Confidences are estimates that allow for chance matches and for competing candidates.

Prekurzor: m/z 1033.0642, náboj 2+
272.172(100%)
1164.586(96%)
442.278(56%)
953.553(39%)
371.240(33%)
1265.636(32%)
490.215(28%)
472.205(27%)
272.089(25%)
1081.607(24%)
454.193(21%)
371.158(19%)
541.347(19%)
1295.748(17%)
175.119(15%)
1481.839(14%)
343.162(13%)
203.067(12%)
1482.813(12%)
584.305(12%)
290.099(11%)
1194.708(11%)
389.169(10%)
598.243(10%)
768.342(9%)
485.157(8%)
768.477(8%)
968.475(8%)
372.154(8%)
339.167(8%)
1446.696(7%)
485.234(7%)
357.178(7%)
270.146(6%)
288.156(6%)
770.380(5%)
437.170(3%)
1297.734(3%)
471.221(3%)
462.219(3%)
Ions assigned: y(1)+ 175.119, y(2)+ 272.172, b(3)-H2O+ 339.167, b(3)+ 357.178, y(3)+ 371.240, internal N[Deamidated]QQ 372.154, y(4)+ 442.278, internal N[Deamidated]QQV 471.221, b(4)+ 485.234, y(5)+ 541.347, b(5)+ 584.305, y(7)+ 768.477, b(6)+ 770.380, y(9)+ 953.553, y(10)+ 1081.607, y(11)+ 1194.708, y(12)+ 1295.748, y(13)+ 1481.839
Interpretation: LN[Deamidated]QQVWTLQGQNLVAVPR
Assignment confidence: moderate, 80%
Other possibilities: LNQ[Deamidated]QVWTLQGQNLVAVPR (very low, 15%)
These differ only in where the modification sits.
Species: Homo sapiens

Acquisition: Material from Homo sapiens was analysed. Fragmentation mode: HCD.